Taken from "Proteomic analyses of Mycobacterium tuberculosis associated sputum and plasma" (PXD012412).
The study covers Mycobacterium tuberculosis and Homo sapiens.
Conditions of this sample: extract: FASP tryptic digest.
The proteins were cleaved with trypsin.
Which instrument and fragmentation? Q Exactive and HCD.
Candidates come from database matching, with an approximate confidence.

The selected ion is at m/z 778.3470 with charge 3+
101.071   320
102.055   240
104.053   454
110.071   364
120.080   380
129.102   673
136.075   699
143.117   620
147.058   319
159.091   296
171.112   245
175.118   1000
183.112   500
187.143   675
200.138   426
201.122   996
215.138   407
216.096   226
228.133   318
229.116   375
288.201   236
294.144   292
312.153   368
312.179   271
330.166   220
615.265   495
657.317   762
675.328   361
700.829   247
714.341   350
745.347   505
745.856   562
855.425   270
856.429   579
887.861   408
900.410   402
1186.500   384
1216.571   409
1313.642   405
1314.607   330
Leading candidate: GLMCANSQQSPPLC(+71.04)HDYELR (35%)
Measured neutral mass: 2332.019 Da
Identified fragments:
101.071   320 [immonium Q]
102.055   240 [immonium E]
104.053   454 [immonium M]
110.071   364 [immonium H]
120.080   380 [?]
129.102   673 [?]
136.075   699 [immonium Y]
143.117   620 [a2]
147.058   319 [?]
159.091   296 [?]
171.112   245 [b2]
175.118   1000 [y1]
183.112   500 [?]
187.143   675 [?]
200.138   426 [?]
201.122   996 [?]
215.138   407 [?]
216.096   226 [?]
228.133   318 [?]
229.116   375 [?]
288.201   236 [y2]
294.144   292 [?]
312.153   368 [?]
312.179   271 [?]
330.166   220 [?]
615.265   495 [?]
657.317   762 [y10 2+]
675.328   361 [?]
700.829   247 [y11 2+]
714.341   350 [?]
745.347   505 [?]
745.856   562 [?]
855.425   270 [?]
856.429   579 [?]
887.861   408 [?]
900.410   402 [?]
1186.500   384 [?]
1216.571   409 [y9]
1313.642   405 [?]
1314.607   330 [?]